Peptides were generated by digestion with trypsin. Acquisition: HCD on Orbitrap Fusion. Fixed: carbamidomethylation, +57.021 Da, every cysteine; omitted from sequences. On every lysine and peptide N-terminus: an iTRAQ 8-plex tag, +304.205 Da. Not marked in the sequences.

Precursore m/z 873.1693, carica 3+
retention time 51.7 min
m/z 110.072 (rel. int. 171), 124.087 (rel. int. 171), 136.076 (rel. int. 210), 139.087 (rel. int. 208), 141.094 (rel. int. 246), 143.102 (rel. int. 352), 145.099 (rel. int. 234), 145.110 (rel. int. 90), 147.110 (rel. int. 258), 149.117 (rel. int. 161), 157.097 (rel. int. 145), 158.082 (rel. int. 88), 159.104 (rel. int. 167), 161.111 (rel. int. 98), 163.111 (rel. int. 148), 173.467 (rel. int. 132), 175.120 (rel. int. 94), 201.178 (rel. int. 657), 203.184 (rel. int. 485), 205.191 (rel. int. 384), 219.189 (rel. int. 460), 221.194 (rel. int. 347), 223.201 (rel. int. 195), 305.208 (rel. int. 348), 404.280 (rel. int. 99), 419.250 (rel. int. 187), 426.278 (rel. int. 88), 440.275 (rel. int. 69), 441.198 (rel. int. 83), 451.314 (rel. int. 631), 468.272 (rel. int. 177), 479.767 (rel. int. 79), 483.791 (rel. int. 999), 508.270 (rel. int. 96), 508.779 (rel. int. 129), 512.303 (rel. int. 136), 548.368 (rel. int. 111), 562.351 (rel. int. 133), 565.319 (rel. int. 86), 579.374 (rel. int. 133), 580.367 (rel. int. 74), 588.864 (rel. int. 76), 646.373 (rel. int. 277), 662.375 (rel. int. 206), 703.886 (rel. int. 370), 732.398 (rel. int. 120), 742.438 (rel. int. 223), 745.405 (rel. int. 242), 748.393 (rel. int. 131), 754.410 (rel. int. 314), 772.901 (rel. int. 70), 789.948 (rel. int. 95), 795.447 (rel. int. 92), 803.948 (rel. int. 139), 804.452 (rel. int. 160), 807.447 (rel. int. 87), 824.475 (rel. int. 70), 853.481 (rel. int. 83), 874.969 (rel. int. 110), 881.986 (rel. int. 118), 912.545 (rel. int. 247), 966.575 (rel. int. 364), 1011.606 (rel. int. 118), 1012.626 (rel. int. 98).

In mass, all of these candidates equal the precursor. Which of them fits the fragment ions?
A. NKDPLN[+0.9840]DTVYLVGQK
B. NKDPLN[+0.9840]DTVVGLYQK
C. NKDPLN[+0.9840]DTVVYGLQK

B.

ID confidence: 98%
Annotated peaks: 136.076 [imm Y]; 419.250 [b1]; 426.278 [b2++]; 441.198 [internal-DPLN[+0.9840]]; 451.314 [y1]; 483.791 [b3++]; 562.351 [y2-NH3]; 579.374 [y2]; 588.864 [b5++]; 646.373 [b6++]; 703.886 [b7++]; 742.438 [y3]; 745.405 [b8-H2O++]; 754.410 [b8++]; 803.948 [b9++]; 804.452 [b9++ 13C]; 853.481 [b10++]; 874.969 [y13-H2O++]; 881.986 [b11++]; 912.545 [y5]; 966.575 [b3]; 1011.606 [y6]